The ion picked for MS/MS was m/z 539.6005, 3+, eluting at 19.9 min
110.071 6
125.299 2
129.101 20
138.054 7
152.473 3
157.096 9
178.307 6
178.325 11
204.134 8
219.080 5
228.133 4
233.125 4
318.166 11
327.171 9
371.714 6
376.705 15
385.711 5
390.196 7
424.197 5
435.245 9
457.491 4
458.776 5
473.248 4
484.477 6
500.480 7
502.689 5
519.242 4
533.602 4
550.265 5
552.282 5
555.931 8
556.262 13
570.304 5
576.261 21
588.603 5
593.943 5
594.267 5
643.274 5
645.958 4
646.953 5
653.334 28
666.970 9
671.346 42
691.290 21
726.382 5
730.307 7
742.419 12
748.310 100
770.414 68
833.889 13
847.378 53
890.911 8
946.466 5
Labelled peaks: 204.134 (y_2 +GK) | 390.196 (y_4 +GE) | 519.242 (y_5 +E) | 576.261 (y_6 +G) | 691.290 (y_7 +D) | 748.310 (y_8 +G) | 847.378 (y_9 +V) | 424.197 (y_9^2+) | 570.304 (b_6) | 671.346 (b_7 +T) | 770.414 (b_8 +V) | 385.711 (b_8^2+) | 435.245 (b_9^2+ +V) | 129.101 (y_1-H2O) | 552.282 (b_6-H2O) | 653.334 (b_7-H2O) | 327.171 (b_7-H2O^2+) | 376.705 (b_8-H2O^2+) | 742.419 (a_8) | 533.602 (prec-H2O^3+) | 157.096 (int(VG))
Peptide: RPGTGTTVVGDGEGEGK - near certain, 99%
Modified residues: none
Bonds covered: 9 of 16
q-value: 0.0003
Neutral mass: 1615.780 Da
Stretches of unproven order: R1-T6, G14-E15, G16-K17

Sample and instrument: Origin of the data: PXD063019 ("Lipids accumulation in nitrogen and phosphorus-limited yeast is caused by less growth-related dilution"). The study's record names Yarrowia lipolytica and Rhodotorula toruloides. Experimental condition: strain: IFO0880; material: cells; method: label-free data-dependent acquisition, Orbitrap Fusion Lumos. Protease for the digest: trypsin. Fragmented using HCD.